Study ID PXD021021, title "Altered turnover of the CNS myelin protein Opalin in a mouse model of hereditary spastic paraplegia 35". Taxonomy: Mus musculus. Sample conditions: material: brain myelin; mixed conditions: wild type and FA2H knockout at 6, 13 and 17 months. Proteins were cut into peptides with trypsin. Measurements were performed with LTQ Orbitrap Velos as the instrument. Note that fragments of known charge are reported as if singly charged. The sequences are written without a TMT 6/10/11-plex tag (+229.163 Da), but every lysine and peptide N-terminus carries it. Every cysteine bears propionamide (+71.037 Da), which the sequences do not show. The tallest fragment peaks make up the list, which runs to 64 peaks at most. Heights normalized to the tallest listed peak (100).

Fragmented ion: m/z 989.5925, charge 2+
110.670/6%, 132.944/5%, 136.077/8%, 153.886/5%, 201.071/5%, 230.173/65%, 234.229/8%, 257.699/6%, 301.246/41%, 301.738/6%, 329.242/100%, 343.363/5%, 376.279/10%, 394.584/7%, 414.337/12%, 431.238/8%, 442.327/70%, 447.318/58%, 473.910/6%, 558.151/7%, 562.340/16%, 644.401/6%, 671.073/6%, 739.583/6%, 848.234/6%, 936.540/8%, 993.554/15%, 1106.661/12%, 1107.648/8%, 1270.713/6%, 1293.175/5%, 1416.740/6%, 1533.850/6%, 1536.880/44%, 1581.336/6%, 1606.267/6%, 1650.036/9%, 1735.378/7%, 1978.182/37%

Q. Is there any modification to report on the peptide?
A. Modifications to report: none.

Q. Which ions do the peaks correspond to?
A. y1 at 376.279 | y2 at 447.318 | y3 at 562.340 | y6 at 936.540 | y7 at 993.554 | y8 at 1106.661 | y12 at 1536.880 | b1 at 329.242 | b2 at 442.327 | a1 at 301.246 | a2 at 414.337 | imm Y at 136.077 | intact tag at 230.173

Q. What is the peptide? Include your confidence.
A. VLPGLYLGNFIDAK
P(correct): 0.99

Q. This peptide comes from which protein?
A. Dual specificity protein phosphatase 15 (Dusp15, Q8R4V2), residues 8 to 21.